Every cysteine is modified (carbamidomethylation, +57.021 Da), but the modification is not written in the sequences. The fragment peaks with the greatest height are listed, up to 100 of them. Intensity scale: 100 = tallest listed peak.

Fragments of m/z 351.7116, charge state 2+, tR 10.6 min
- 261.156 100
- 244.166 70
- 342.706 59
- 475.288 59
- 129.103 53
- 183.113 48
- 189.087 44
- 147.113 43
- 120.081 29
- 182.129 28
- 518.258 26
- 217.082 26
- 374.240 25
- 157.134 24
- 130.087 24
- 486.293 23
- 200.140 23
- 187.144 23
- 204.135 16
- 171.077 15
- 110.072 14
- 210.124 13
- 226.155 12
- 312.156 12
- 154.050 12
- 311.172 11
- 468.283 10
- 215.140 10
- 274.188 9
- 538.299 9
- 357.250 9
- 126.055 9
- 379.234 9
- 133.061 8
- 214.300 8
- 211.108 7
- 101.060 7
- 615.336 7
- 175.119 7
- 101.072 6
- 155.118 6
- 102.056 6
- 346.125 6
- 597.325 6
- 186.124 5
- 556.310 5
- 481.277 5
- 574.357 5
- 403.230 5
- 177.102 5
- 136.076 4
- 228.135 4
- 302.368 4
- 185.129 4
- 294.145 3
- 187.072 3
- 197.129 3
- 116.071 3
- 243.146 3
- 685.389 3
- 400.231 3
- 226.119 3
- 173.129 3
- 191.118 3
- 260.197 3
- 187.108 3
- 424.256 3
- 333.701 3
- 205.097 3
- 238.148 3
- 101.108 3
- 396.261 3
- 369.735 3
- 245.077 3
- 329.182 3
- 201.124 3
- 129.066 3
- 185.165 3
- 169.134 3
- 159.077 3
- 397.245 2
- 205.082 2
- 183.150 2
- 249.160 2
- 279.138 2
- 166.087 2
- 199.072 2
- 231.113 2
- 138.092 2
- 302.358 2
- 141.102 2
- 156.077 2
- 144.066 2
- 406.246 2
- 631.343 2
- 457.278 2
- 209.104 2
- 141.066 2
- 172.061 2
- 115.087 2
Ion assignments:
y1 +K	147.113
y2 +G	204.135
y3 +G	261.156
y4 +I	374.240
y5 +T	475.288
y5(2+)	238.148
y6 +V	574.357
b2 +QV	228.135
b3 +T	329.182
b6 +IGG	556.310
y1-H2O	129.103
y1-NH3	130.087
y2-H2O	186.124
y2-NH3	187.108
y3-H2O	243.146
y5-H2O	457.278
b2-H2O	210.124
b2-NH3	211.108
b3-H2O	311.172
b3-NH3	312.156
b4-H2O	424.256
b5-H2O	481.277
b6-H2O	538.299
a1	101.072
a2	200.140
prec-H2O(2+)	342.706
imm. K	101.108
Rank 1: QVTIGGK
Match probability: 99%
Close rivals: none
Molecular formula: C30H55N9O10 | Calculated mass: 701.4072 Da | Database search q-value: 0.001 | Precursor neutral mass: 701.409 Da

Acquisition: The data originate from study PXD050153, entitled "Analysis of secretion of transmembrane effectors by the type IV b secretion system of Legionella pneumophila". Sample species: Legionella pneumophila. Proteins were digested with trypsin. The peptide ions were fragmented by HCD; the mass spectrometer was Q Exactive.